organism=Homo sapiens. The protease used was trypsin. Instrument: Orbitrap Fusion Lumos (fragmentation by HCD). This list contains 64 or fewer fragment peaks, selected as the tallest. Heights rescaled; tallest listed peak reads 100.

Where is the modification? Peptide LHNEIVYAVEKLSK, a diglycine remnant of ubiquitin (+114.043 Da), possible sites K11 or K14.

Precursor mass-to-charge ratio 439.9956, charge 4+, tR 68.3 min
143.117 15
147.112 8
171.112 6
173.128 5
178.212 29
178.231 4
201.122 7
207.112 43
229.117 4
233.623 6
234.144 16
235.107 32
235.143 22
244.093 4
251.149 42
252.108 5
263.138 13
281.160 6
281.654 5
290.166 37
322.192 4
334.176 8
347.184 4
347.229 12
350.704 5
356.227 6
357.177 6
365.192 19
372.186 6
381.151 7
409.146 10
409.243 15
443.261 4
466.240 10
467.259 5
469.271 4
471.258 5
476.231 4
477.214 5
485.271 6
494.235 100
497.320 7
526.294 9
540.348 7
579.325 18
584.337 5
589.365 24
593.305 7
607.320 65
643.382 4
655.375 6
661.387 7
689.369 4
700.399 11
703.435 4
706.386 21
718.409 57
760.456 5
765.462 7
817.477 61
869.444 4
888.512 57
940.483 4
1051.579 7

The evidence from y1 at 147.112, y2 at 234.144 and y3 at 347.229 fits K11 and not K14. K11 is the modified position, so the peptide reads LHNEIVYAVEK[+114.0429]LSK.

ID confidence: confident, 99%
Marked peaks:
  143.12 int AV-CO
  147.11 y1
  171.11 int AV
  173.13 int LS-CO
  201.12 int LS
  207.11 int YA-CO
  229.12 int VE
  234.14 y2
  235.11 int YA
  235.14 int VY-CO
  244.09 int NE
  251.15 b2
  252.11 int HN
  263.14 int VY
  334.18 int VYA
  347.18 b3-H2O
  347.23 y3
  350.70 y5-H2O++
  356.23 int K[+114.0429]L
  357.18 int NEI
  365.19 b3
  372.19 int EK[+114.0429]
  381.15 int HNE
  409.24 y6++
  443.26 int K[+114.0429]LS
  466.24 a4
  467.26 int EK[+114.0429]L-H2O
  471.26 int VEK[+114.0429]
  485.27 int EK[+114.0429]L
  494.24 b4
  526.29 y8++
  579.33 a5
  584.34 int VEK[+114.0429]L
  589.37 y4
  607.32 b5
  700.40 y5-H2O
  706.39 b6
  718.41 y5
  817.48 y6
  869.44 b7
  888.51 y7
  940.48 b8
  1051.58 y8